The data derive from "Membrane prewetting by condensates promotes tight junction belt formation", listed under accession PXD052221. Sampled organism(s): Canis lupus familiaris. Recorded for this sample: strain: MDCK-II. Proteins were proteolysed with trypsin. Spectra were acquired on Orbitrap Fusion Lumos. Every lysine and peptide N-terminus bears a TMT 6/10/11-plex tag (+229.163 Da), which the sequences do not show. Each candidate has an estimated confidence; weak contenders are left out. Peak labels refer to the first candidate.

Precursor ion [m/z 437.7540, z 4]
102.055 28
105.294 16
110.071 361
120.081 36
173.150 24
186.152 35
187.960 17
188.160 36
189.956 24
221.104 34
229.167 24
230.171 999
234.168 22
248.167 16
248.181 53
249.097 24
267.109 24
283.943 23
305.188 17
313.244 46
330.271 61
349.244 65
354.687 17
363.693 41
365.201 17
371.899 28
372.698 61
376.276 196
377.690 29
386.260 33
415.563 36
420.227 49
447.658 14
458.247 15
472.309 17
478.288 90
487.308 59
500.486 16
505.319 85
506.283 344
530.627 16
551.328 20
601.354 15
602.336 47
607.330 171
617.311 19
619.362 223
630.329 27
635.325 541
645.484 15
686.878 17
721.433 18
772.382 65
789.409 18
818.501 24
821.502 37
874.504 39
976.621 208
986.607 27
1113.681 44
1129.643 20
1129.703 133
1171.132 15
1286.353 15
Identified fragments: 376.28 [y1]; 505.32 [y2]; 619.36 [y3]; 976.62 [y4]; 1113.68 [y5]; 371.90 [y5+++]; 506.28 [b2]; 635.33 [b3]; 772.38 [b4]; 1129.64 [b5]; 458.25 [b7+++]; 487.31 [y2-H2O]; 601.35 [y3-H2O]; 602.34 [y3-NH3]; 617.31 [b3-H2O]; 377.69 [b4-H2O++]; 349.24 [a1]; 478.29 [a2]; 607.33 [a3]; 874.50 [precursor++]; 249.10 [internal EH-H2O]; 267.11 [internal EH]; 472.31 [internal KN]; 102.06 [imm E]; 110.07 [imm H]; 120.08 [imm F]; 230.17 [cleaved tag]
Candidate sequences:
1. FEEHKNEK (confidence 0.99)
Chemical formula: C70[13C]12H129N16[15N]3O22; Theoretical neutral mass: 1746.9873 Da; Precursor mass error: -0.2 ppm; Explained intensity: 77%; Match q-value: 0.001